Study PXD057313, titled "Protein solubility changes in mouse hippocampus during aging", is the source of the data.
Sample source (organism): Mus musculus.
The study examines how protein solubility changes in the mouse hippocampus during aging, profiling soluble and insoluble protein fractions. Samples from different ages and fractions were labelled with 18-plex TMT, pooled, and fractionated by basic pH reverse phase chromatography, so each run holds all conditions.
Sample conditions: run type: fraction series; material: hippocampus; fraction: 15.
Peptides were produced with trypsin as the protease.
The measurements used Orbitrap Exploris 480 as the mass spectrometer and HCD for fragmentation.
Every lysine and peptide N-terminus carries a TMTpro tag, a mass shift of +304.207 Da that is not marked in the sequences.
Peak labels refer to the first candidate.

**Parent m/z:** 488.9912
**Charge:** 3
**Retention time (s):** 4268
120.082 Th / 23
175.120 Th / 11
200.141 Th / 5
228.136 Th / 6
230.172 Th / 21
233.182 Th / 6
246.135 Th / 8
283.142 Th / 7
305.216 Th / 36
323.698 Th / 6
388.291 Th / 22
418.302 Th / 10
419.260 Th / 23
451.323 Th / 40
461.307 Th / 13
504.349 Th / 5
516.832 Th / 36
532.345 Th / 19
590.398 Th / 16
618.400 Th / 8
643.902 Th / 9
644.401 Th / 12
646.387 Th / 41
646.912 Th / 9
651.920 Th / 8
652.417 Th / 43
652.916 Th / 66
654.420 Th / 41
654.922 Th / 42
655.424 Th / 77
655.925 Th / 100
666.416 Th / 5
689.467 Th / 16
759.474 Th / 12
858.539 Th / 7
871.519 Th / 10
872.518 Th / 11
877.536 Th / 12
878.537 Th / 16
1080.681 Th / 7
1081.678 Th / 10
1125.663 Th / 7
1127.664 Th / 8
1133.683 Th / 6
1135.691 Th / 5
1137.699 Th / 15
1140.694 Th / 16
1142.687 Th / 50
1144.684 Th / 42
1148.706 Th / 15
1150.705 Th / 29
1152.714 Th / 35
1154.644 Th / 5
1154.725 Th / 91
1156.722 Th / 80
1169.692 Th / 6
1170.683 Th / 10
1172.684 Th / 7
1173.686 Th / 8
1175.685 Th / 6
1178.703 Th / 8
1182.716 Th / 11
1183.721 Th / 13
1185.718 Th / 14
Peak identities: y1 +K (451.323) | b1 +N (419.260) | b2 +I (532.345) | b3 +N (646.387) | b4 +I (759.474) | b5 +V (858.539) | y2-NH3 (590.398) | y3-NH3 (689.467) | a2 (504.349) | whole tag (305.216)
Top hit: NINIVRK, probability 90%
Mods: only the fixed ones | Error: +5.8 ppm | Share of listed intensity explained: 16% | Protein match: Aconitate hydratase, mitochondrial (Aco2, Q99KI0) | Protein positions: 51-57 | Species: Mus musculus | Order not shown by the fragments: none